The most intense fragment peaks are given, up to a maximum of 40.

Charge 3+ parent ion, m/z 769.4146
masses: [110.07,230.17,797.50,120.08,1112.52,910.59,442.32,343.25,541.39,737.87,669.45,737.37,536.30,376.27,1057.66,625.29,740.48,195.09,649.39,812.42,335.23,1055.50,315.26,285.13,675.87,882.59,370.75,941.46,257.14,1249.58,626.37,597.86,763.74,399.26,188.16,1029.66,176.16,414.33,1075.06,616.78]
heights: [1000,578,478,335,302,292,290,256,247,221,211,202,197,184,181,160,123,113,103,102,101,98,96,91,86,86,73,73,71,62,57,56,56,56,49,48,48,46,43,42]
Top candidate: (tmt)-LVVQAGLFHGNEM(diox)LC(cam)K(tmt) - 0.90
Modified residues: a TMT 6/10/11-plex tag on the N-terminus, dioxidation on M13, carbamidomethylation on C15 and a TMT 6/10/11-plex tag on K16
Elemental formula: C96[13C]8H170N24[15N]2O28S2
Intensity explained: 87%
Backbone bonds with an ion: 15 of 15
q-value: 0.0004
Observed mass: 2305.222 Da
Fragment annotation:
110.07: Imm-H
120.08: Imm-F
195.09: internal-HG
230.17: cleaved tag
257.14: internal-FH-CO
285.13: internal-FH
315.26: a_1
343.25: b_1
376.27: y_1
414.33: a_2
442.32: b_2
536.30: y_2
541.39: b_3
597.86: b_9^2
616.78: y_8-NH3^2
625.29: y_8^2
626.37: b_10^2
649.39: y_3
669.45: b_4
740.48: b_5
763.74: precursor-NH3^3
797.50: b_6
812.42: y_4
882.59: a_7
910.59: b_7
941.46: y_5
1029.66: a_8
1055.50: y_6
1057.66: b_8
1112.52: y_7
1249.58: y_8

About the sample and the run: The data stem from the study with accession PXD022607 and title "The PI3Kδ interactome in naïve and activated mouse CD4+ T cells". The material is from Mus musculus. Enzymatic digestion was performed using trypsin. Which instrument and fragmentation? Q Exactive Plus and HCD.